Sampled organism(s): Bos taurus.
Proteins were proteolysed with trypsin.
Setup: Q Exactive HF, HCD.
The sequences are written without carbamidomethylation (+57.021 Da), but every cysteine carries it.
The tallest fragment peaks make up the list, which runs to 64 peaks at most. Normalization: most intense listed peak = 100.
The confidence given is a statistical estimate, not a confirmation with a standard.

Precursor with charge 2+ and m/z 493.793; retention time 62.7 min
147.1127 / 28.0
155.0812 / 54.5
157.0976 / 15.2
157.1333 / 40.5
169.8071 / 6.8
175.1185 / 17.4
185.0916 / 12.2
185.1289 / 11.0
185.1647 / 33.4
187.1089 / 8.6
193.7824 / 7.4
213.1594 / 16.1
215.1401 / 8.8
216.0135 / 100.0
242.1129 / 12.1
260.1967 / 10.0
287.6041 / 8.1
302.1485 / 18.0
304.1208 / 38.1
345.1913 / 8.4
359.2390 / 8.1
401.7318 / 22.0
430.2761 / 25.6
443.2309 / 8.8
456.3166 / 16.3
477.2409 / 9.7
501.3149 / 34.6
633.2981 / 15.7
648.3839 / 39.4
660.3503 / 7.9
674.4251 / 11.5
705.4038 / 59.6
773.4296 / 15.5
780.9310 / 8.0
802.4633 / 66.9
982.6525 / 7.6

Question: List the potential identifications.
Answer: ALPGFAAALR, very strong

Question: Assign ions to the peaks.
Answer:
175.12  y1+
359.24  y3+
430.28  y4+
501.31  y5+
648.38  y6+
705.40  y7+
802.46  y8+
401.73  y8++
185.13  b2+
157.13  a2+
155.08  int(PG)
302.15  int(PGF)

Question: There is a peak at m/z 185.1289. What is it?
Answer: You are looking at b2+ at m/z 185.1289, which corresponds to the first 2 residues (AL), charge 1+.